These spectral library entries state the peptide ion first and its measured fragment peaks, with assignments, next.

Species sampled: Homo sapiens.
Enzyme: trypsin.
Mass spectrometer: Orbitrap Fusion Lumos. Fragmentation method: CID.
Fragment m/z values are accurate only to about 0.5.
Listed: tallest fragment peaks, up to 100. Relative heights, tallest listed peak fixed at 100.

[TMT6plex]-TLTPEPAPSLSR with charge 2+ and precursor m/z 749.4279
230.28 2
331.32 5 b_1
359.28 1
376.34 2
416.38 1
426.32 1
444.41 7 b_2
473.38 4
501.43 4
517.41 2 a_3
527.49 2
542.37 1
545.43 15 b_3
546.34 1 b_3 13C
559.41 2 y_5
586.41 2
633.46 2
639.37 1
645.45 1
696.00 1
708.58 2
709.72 1
710.59 1
713.57 2
716.71 5
717.52 100
719.27 3
721.53 2
722.50 1
725.49 1
727.57 33 y_7
729.42 1
731.52 4
732.71 2
734.50 1
740.58 12 precursor-18^2+
771.53 13 b_5
773.53 1
774.50 1
859.53 1
865.43 2
902.82 1
939.67 6 b_7
953.62 26 y_9
954.53 1 y_9 13C
1010.65 1
1025.46 2
1054.62 9 y_10
1122.63 1
1123.74 1
1167.72 6 y_11
1268.76 3
1323.84 2 b_11
1339.82 4
1340.73 4
1341.77 2
1342.79 3
1343.79 3
Confidence: 99%

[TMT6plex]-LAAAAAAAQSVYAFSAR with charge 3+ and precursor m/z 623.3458
246.24 4 y_2
247.21 1
314.47 3
333.23 18 y_3
334.24 4
349.97 20 b_6^2+
376.36 3
377.35 2
385.48 36 b_7^2+
386.28 1
421.08 39 b_8^2+
461.13 4
462.08 4
477.36 2
478.43 1
479.57 1
480.38 24 y_4
481.38 9 y_4 13C
485.11 8
506.22 5
510.54 2
514.69 2
515.32 2
519.67 43 b_10-18^2+
520.49 2
528.68 36 b_10^2+
533.27 1
534.25 2
539.62 5
541.60 2
550.38 1
551.29 15 y_5
552.38 7 y_5 13C
555.36 1
556.46 4 b_4
557.51 1 b_4 13C
560.74 2
564.22 1
569.27 100
576.57 2
577.75 8 b_11^2+
578.44 10
586.28 1
603.45 1
611.99 16
612.75 1
627.53 2 b_5
628.51 2
643.53 2
646.56 4
647.54 2
650.64 1
659.90 38
686.65 1
694.87 14 b_13^2+
695.52 52
696.65 5
697.42 2
698.52 7 b_6
699.48 4 b_6 13C
714.46 37 y_6
715.44 28
716.49 2
747.31 6
759.74 1
768.52 6 b_14^2+
769.17 42
770.57 5
803.46 2
808.93 2
812.47 23
813.45 16
814.48 15
815.33 1
839.13 6
840.58 4 b_8
841.58 4
848.08 1
882.49 1
883.57 1
900.57 12 y_8
901.55 12
947.59 2
948.62 2
949.55 2
968.71 1
1010.67 2
1011.63 3
1028.62 4 y_9
1029.58 6
1082.62 1
1100.55 2
Confidence: 99%

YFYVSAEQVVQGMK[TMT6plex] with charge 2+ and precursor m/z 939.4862
317.21 5
345.25 18
360.28 4
361.24 26
376.31 20 y_1
388.27 13
459.28 20
474.25 6 b_3
476.29 11
489.36 4 y_2-18
507.49 8 y_2
527.43 5
545.37 5 a_4
555.43 4 b_4-18
560.39 12
564.41 40 y_3
573.33 4 b_4
577.35 3
588.39 63
605.35 6
623.30 13
654.43 5
673.38 4
674.43 4
675.41 6 y_4-17
691.39 13
692.46 31 y_4
694.56 5
701.48 6
703.30 4
719.49 50
722.49 7
731.31 4 b_6
768.54 11
776.56 6
791.58 41 y_5
825.49 6
836.58 6
842.64 3
850.50 7
854.51 13
860.50 8 b_7
864.46 7
867.52 14
868.52 4
875.35 5
882.53 100
883.26 4
890.60 16 y_6
891.62 3 y_6 13C
895.51 11
903.56 4
906.82 5
907.63 17
909.38 6
911.54 17
912.83 4
915.66 6
918.19 24
919.58 5
921.51 28
922.64 9
927.78 4
930.65 9 precursor-18^2+
988.46 5 b_8
1011.55 9
1018.69 16 y_7
1048.81 3
1053.65 9
1069.51 4 b_9-18
1070.59 5 b_9-17
1087.59 24 b_9
1091.76 3
1102.72 5
1110.59 6
1147.76 12 y_8
1168.62 6 b_10-18
1170.72 3
1186.64 20 b_10
1193.94 3
1216.78 9
1218.75 10 y_9
1224.65 10
1303.81 5
1305.81 26 y_10
1314.74 23 b_11
1323.82 10
1371.73 8 b_12
1384.82 12
1402.80 5
1502.80 33 b_13
1517.85 49
1518.71 5
1519.68 4
1533.87 47
1534.79 6
1535.62 4
1704.00 5
1720.01 5
1720.94 3
Confidence: 99%

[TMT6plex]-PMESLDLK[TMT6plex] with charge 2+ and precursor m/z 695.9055
230.20 10
376.32 14 y_1
430.33 4 a_2
458.32 6 b_2
488.79 4
489.43 97 y_2
490.43 3 y_2 13C
559.41 5 a_3
569.75 1
586.31 2
587.37 24 b_3
594.43 2
601.49 1
602.25 2
604.48 13 y_3
617.03 5
618.15 2
618.92 2
629.29 1
646.33 2
656.28 1
660.34 1
663.12 2
664.18 2
665.36 2
666.20 2
668.59 1
671.85 2
673.25 1
674.35 11 b_4
675.14 3
676.60 1
678.14 3
679.29 6
680.08 2
680.96 3
684.48 2
686.94 14 precursor-18^2+
717.59 6 y_4
759.60 3 a_5
769.64 2 b_5-18
774.17 1
787.53 6
804.61 24 y_5
805.61 3 y_5 13C
830.56 1
831.52 1
837.19 3
846.73 1
886.49 1
901.80 3
902.55 100 b_6
903.52 6 b_6 13C
915.64 1
933.70 9 y_6
1015.65 10 b_7
1033.69 4
1064.69 5 y_7
1161.82 24
1215.75 5
1216.75 1
1218.76 4
1232.79 21
1233.78 30
1234.78 6
1235.78 14
1236.81 18
Confidence: 99%